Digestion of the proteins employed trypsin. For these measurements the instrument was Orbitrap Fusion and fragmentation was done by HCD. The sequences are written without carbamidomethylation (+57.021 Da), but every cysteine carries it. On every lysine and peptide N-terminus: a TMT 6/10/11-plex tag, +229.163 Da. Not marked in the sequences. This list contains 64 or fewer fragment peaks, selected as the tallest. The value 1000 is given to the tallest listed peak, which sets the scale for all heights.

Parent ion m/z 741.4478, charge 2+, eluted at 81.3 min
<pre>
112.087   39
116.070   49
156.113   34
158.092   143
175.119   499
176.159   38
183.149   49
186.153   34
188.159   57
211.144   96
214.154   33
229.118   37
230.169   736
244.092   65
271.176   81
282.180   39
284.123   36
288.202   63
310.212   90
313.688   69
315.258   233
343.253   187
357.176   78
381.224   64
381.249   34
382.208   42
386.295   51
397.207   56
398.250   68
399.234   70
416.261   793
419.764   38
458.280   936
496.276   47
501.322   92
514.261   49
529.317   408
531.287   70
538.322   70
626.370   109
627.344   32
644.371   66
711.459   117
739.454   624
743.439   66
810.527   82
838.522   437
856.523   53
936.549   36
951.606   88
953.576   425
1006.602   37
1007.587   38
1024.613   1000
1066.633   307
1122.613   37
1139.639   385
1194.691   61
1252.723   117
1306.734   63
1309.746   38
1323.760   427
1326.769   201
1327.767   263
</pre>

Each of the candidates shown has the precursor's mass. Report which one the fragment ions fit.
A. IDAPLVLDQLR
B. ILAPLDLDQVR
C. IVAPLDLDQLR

A fits best.

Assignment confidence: 99%
Ion assignments:
175.119  y1 +R
288.202  y2 +L
416.261  y3 +Q
531.287  y4 +D
644.371  y5 +L
743.439  y6 +V
856.523  y7 +L
953.576  y8 +P
1024.613  y9 +A
1139.639  y10 +D
343.253  b1 +I
458.280  b2 +D
529.317  b3 +A
626.370  b4 +P
739.454  b5 +L
838.522  b6 +V
951.606  b7 +L
1066.633  b8 +D
1194.691  b9 +Q
158.092  y1-NH3
271.176  y2-NH3
398.250  y3-H2O
399.234  y3-NH3
514.261  y4-NH3
627.344  y5-NH3
419.764  y7-H2O^2
936.549  y8-NH3
1006.602  y9-H2O
1007.587  y9-NH3
1122.613  y10-NH3
315.258  a1
501.322  a3
711.459  a5
810.527  a6
183.149  internal PL-CO
211.144  internal PL
229.118  internal LD
244.092  internal DQ
282.180  internal APL
284.123  internal DAP
310.212  internal PLV
357.176  internal LDQ
381.249  internal APLV
397.207  internal DAPL
538.322  internal PLVLD
112.087  immonium R-NH3
230.169  tag ion